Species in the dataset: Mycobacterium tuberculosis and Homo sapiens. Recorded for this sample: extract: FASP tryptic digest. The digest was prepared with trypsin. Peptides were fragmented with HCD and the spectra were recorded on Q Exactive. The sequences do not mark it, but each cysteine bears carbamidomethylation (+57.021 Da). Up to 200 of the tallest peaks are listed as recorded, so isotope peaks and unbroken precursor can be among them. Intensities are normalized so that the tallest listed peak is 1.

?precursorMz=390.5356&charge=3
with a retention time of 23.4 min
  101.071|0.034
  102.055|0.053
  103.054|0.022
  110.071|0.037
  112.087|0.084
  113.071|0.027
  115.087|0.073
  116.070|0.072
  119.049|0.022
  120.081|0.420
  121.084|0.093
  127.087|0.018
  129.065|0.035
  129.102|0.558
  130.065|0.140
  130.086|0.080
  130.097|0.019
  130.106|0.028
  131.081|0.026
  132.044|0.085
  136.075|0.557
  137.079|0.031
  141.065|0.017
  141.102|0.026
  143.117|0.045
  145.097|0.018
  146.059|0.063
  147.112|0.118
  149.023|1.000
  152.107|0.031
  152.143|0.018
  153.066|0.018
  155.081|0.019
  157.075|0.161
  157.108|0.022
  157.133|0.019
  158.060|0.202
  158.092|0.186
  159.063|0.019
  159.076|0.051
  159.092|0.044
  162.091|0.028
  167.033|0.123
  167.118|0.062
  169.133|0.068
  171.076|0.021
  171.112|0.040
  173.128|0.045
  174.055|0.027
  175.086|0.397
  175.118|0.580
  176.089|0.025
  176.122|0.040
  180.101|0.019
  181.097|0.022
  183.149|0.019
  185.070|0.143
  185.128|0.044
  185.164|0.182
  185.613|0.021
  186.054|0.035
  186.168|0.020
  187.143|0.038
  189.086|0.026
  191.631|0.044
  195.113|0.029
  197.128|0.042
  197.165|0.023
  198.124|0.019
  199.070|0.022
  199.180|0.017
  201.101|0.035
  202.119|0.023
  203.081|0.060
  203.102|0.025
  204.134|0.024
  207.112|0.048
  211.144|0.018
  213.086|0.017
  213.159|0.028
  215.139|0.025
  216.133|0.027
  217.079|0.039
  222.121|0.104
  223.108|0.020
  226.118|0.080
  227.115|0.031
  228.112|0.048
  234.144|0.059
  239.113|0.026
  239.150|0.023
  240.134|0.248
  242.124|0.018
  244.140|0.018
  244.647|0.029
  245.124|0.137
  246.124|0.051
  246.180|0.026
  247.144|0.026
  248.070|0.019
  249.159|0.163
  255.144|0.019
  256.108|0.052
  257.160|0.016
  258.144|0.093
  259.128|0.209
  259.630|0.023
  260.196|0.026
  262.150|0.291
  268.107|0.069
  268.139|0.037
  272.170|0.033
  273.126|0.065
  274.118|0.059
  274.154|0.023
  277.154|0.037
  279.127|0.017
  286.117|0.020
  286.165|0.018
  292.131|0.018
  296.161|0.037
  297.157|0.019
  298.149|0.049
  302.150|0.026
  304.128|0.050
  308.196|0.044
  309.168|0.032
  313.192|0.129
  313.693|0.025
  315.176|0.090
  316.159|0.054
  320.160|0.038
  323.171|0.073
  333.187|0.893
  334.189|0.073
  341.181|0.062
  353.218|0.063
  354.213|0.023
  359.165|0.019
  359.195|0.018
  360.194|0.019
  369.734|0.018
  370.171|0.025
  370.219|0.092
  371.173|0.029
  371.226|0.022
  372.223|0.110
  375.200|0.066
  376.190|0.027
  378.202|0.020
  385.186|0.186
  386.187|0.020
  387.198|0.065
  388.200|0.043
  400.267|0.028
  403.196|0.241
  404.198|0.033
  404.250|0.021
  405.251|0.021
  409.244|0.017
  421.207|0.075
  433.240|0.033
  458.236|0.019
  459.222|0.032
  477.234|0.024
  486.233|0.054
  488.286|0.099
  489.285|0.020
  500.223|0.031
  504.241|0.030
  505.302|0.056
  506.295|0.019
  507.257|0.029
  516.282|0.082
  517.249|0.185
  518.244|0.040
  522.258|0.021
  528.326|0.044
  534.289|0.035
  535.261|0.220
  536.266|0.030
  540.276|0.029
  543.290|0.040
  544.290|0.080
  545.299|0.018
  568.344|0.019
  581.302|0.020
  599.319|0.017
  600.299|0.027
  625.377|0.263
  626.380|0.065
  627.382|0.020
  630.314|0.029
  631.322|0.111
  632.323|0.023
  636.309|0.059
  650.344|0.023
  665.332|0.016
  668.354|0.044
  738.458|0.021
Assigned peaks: 333.187 is y3; 175.118 is y1; 136.075 is immonium Y; 262.150 is y2; 240.134 is b2-H2O; 403.196 is b3-H2O; 535.261 is y4; 259.128 is y4-H2O++; 158.092 is y1-NH3; 517.249 is y4-H2O; 245.124 is y2-NH3; 258.144 is b2; 315.176 is y3-H2O; 112.087 is immonium R-NH3; 516.282 is b4-H2O; 421.207 is b3; 334.189 is y3 isotope; 375.200 is y6++; 636.309 is y5; 316.159 is y3-NH3; 102.055 is a1; 159.092 is immonium W; 176.122 is y1 isotope; 534.289 is b4; 404.198 is b3-H2O isotope; 309.168 is b5-H2O++; 137.079 is immonium Y isotope; 536.266 is y4 isotope; 259.630 is y4-H2O++ isotope; 157.108 is y1-H2O; 405.251 is KYL internal; 378.202 is YLT internal; 506.295 is a4; 360.194 is YLT-H2O internal; 244.140 is y2-H2O
Call: EKYLTW(ox)ASR (90%)
Mods: oxidation on W6
Elemental formula: C53H80N14O16
Calculated mass: 1168.5877 Da
Intensity explained: 34%
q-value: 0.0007